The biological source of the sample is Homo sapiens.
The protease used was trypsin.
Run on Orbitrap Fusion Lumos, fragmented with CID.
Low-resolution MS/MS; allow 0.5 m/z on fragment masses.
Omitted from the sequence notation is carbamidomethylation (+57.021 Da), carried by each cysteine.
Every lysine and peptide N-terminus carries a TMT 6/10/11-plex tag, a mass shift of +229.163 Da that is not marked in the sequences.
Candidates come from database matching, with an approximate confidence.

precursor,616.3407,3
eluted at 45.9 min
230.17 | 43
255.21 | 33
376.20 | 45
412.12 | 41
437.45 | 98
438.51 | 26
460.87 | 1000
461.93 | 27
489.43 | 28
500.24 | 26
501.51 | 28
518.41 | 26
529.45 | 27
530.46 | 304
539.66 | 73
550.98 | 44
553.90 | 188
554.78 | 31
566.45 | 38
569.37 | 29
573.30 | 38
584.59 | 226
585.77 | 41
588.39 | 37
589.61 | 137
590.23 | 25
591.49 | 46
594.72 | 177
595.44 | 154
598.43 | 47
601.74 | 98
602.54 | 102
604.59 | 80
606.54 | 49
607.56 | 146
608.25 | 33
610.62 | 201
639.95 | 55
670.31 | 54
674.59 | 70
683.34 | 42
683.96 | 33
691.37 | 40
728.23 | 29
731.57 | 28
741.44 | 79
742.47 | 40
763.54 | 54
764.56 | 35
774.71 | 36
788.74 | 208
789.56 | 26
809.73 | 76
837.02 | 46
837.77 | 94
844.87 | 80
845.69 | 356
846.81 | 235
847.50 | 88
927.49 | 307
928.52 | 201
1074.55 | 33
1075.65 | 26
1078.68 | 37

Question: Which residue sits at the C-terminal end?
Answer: R, arginine.

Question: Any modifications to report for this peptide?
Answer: No, nothing to report.

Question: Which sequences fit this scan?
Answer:
1) SKMDGEATSPLPR, probability 99%

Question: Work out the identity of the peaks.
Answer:
b4²⁺: 460.87
y9: 927.49
b11²⁺: 788.74
parent-H2O³⁺: 610.62
y9 isotope: 928.52
b6²⁺: 553.90
b7²⁺: 589.61
y7: 741.44
b8²⁺: 639.95
y6: 670.31
b12²⁺: 837.02
b9²⁺: 683.34
y7 isotope: 742.47
y5: 569.37

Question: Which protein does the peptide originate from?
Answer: Pleckstrin homology-like domain family B member 1 (PHLDB1, Q86UU1), residues 963 to 975.

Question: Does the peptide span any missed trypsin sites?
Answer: Count: 1. Location: after K2.

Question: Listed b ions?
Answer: b4, b6, b7, b8, b9, b11 and b12.

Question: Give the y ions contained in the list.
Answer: y5, y6, y7 and y9.